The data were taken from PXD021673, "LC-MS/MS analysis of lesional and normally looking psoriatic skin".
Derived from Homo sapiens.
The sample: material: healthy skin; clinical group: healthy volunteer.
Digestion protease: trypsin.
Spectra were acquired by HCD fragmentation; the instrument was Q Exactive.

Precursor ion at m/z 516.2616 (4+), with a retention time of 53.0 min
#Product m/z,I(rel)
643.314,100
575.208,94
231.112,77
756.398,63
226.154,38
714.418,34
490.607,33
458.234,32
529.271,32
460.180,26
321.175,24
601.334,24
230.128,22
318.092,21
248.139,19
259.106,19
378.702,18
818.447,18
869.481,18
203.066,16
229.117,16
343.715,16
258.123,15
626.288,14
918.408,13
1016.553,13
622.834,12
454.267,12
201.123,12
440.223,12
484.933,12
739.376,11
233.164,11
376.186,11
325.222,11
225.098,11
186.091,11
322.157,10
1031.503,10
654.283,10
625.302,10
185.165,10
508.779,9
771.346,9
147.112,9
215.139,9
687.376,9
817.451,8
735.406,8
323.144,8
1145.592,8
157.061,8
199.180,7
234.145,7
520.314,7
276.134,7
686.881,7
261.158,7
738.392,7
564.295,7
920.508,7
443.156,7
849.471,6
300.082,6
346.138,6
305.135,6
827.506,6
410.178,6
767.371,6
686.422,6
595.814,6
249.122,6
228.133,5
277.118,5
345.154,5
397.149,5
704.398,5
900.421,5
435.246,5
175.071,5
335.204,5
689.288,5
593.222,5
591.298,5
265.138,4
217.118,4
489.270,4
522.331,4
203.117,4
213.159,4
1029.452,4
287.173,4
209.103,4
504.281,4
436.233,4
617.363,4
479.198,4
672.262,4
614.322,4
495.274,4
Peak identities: 147.112 = y(1) +K, 234.145 = y(2) +S, 321.175 = y(3) +S, 458.234 = y(4) +H, 529.271 = y(5) +A, 265.138 = y(5)++, 643.314 = y(6) +N, 322.157 = y(6)++, 756.398 = y(7) +L, 378.702 = y(7)++, 869.481 = y(8) +L, 435.246 = y(8)++, 1016.553 = y(9) +F, 508.779 = y(9)++, 1145.592 = y(10) +E, 622.834 = y(11)++ +V, 686.881 = y(12)++ +K, 735.406 = y(13)++ +P, 490.607 = y(13)+++, 276.134 = b(2) +QF, 593.222 = b(5) +SDD, 217.118 = y(2)-NH3, 440.223 = y(4)-H2O, 625.302 = y(6)-H2O, 626.288 = y(6)-NH3, 738.392 = y(7)-H2O, 739.376 = y(7)-NH3, 564.295 = y(10)-H2O++, 614.322 = y(11)-NH3++, 258.123 = b(2)-H2O, 259.106 = b(2)-NH3, 345.154 = b(3)-H2O, 346.138 = b(3)-NH3, 460.180 = b(4)-H2O, 575.208 = b(5)-H2O, 672.262 = b(6)-H2O, 1029.452 = b(9)-NH3, 248.139 = a(2), 157.061 = int(SS-H2O), 175.071 = int(SS), 201.123 = int(VE-CO), 203.066 = int(SD), 209.103 = int(AH), 225.098 = int(HS), 226.154 = int(PK), 228.133 = int(LN), 229.117 = int(VE), 233.164 = int(FL-CO), 249.122 = int(EF-CO), 261.158 = int(FL), 277.118 = int(EF), 300.082 = int(SDD-H2O), 318.092 = int(SDD), 323.144 = int(NAH), 325.222 = int(PKV), 376.186 = int(VEF), 410.178 = int(NAHS), 436.233 = int(LNAH), 454.267 = int(PKVE), 489.270 = int(VEFL), 504.281 = int(KVEF), 601.334 = int(PKVEF), 714.418 = int(PKVEFL)
Candidate peptides:
  QFSDDPKVEFLLNAHSSK	near certain
Molecular formula: C92H140N24O30 | Calculated monoisotopic mass: 2061.0167 Da | Mass error: +0.3 ppm | Backbone bonds with an ion: 14 of 17 | Measured neutral mass: 2061.017 Da | Specificity: one end was not made by the enzyme | Residues whose order the peaks leave open: Q1-F2, S3-D5